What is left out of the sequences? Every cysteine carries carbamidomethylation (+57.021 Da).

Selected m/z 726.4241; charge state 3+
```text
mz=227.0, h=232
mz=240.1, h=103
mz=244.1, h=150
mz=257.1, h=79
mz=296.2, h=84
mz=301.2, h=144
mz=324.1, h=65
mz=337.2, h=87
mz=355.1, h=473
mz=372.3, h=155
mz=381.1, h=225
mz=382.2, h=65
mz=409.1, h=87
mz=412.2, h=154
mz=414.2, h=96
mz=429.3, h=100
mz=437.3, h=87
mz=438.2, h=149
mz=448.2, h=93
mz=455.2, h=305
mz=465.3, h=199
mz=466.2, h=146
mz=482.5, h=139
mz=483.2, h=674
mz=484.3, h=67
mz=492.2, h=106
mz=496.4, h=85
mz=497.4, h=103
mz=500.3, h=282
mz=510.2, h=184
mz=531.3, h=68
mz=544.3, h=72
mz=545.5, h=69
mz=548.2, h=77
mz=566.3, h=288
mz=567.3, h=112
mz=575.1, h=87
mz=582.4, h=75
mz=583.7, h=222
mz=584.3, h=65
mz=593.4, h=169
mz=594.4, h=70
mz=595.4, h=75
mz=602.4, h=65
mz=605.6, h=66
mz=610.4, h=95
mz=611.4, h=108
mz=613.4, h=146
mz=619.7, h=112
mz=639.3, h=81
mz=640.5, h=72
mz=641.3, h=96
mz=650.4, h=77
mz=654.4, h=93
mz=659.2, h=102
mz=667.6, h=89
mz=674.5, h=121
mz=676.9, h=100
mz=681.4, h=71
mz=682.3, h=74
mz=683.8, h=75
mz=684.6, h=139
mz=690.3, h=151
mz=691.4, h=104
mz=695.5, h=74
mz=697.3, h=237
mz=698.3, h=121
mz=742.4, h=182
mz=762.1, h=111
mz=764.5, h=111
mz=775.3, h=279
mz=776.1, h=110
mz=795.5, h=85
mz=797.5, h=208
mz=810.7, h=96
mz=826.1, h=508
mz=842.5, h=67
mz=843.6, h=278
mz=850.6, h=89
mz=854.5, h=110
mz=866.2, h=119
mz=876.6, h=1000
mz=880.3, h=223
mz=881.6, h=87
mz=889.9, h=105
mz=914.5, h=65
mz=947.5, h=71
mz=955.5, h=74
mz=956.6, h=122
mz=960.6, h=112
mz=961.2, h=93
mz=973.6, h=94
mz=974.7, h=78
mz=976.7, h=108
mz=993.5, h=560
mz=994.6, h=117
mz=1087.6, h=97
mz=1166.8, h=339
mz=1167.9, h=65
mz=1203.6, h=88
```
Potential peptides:
  QPSITTGVNIPIITELAKPGK, probability 0.99
Formula: C98H169N25O30; Calculated monoisotopic mass: 2176.2467 Da; Matched intensity: 32%; Precursor neutral mass: 2176.250 Da; Order taken from the database: S3-I4, T6-V8, N9-I10, P11-I12, P19-K21
Fragment annotation: y3 = 301.2; y4 = 429.3; y5 = 500.3; y6 = 613.4; y7 = 742.4; y8 = 843.6; y9 = 956.6; y11 = 1166.8; y13++ = 697.3; y16++ = 826.1; y17++ = 876.6; y19++ = 976.7; y20+++ = 683.8; y4-NH3 = 412.2; y6-H2O = 595.4; b6-H2O = 610.4; b10-H2O = 993.5; b12-H2O++ = 602.4; b12++ or b6-NH3 = 611.4; b10-H2O iso1 = 994.6; y11 iso1 = 1167.9

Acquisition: Organisms in this study: Mus musculus and Rattus norvegicus. Experimental condition: material: brain membrane fraction; treatment: affinity purification with anti-NRX1-3; method: Orbitrap Elite, CID top10. The protease here was trypsin. MS2 resolution: low (0.5 m/z tolerance).